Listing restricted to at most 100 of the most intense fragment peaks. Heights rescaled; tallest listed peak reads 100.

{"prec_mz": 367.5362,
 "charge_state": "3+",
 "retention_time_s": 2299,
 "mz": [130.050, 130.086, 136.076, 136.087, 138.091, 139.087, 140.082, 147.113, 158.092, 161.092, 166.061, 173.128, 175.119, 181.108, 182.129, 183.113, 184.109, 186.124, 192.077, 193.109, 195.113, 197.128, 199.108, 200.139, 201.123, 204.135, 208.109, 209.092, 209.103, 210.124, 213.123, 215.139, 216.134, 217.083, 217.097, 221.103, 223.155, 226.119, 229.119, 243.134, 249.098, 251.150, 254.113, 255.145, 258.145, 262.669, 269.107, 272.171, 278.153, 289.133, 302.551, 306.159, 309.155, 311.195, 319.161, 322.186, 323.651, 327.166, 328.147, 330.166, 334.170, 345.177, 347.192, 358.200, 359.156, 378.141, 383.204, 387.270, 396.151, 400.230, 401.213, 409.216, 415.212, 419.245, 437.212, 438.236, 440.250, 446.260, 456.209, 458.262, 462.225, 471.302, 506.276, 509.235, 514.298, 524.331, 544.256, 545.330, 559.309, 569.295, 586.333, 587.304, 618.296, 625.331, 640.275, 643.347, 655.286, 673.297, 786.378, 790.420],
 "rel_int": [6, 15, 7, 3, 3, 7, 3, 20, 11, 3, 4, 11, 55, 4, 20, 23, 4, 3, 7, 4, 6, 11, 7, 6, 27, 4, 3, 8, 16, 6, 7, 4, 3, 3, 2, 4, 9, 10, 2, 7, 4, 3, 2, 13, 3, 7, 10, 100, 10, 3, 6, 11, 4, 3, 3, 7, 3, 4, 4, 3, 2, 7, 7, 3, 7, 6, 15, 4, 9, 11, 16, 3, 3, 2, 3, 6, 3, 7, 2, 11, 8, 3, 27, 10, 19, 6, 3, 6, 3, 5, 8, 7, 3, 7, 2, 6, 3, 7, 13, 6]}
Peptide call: KSELEIEPR (0.99)
Chemical formula: C47H81N13O17
Calculated monoisotopic mass: 1099.5873 Da
Mass error: -0.5 ppm
Bonds covered: 7 of 8
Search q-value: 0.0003
Protein match: Dolichyl-diphosphooligosaccharide--protein glycosyltransferase subunit 1 (KK1_025087, A0A151SE78)
Residues: 314-322
Order taken from the database: K1-S2
What each peak is:
* 272.171 = y2
* 175.119 = y1
* 514.298 = y4
* 401.213 = y3
* 383.204 = y3-H2O
* 255.145 = y2-NH3
* 158.092 = y1-NH3
* 458.262 = b4
* 625.331 = y5-H2O
* 199.108 = b2-NH3
* 587.304 = b5
* 345.177 = b3
* 643.347 = y5
* 569.295 = b5-H2O
* 328.147 = b3-NH3
* 327.166 = b3-H2O
* 559.309 = a5
* 440.250 = b4-H2O
* 330.166 = SEL internal
* 216.134 = b2
Likely co-fragmented peptide: DKDLAHIEEHMK, charge 4, m/z 367.18; its peaks: y1 147.113, y2 278.153, b3 359.156, y3 415.212, y4 544.256, y5 673.297, y6 786.378

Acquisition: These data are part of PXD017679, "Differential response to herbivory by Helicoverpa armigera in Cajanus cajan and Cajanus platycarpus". In terms of species, the sample is from Cajanus cajan. Sample conditions: material: leaf. Proteolytic enzyme: trypsin. Instrument for these spectra: Q Exactive HF.